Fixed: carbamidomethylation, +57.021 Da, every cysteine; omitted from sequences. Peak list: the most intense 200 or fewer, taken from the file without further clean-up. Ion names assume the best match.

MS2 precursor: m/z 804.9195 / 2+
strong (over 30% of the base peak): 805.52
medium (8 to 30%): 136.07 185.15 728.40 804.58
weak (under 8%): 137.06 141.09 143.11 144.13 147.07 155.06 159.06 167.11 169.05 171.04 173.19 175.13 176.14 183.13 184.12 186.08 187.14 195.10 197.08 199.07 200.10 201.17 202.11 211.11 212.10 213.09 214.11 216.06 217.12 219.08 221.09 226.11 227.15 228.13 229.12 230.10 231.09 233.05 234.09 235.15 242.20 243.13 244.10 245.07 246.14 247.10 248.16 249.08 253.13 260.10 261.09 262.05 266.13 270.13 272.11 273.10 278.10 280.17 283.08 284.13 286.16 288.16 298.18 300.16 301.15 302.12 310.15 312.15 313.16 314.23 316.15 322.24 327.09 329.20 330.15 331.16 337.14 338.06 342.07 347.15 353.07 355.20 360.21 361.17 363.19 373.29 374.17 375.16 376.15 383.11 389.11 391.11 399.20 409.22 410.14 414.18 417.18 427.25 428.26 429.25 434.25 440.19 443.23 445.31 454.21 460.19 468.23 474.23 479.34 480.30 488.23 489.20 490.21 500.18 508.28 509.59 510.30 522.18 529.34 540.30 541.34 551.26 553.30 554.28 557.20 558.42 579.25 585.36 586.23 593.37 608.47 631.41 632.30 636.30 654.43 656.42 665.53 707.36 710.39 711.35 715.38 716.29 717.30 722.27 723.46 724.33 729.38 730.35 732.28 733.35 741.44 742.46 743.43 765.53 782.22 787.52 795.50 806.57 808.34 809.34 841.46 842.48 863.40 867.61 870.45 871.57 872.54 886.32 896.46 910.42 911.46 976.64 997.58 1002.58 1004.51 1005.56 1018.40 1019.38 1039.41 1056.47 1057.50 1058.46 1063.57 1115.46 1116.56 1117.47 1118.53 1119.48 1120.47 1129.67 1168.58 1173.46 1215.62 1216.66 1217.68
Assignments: y1 (185.15), y6 (728.40), Y immonium (136.07), y10 (1215.62), y10 isotope (1216.66), y7 (841.46), y6 isotope (729.38), y8 (1004.51), y3 (355.20), y9 (1118.53), b2 (231.09), y7 isotope (842.48), y5 (631.41)
Ranked matches:
  ETYPNYLPLYVAR[Label:13C(6)15N(4)] (99%)
Elemental formula: C70[13C]6H111N13[15N]4O21 | Monoisotopic mass: 1607.8223 Da | Precursor error: +1.3 ppm | Matched intensity: 13% | Backbone bonds with an ion: 9 of 12 | From protein: Tripeptidyl-peptidase 2 (TPP2, P29144) | Protein positions: 1047-1059 | Taxon: Homo sapiens | Order not shown by the fragments: E1-T2, L9-Y10, V11-A12

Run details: The analysed material came from Homo sapiens. Run on Orbitrap Fusion. Fragment m/z values are accurate only to about 0.5.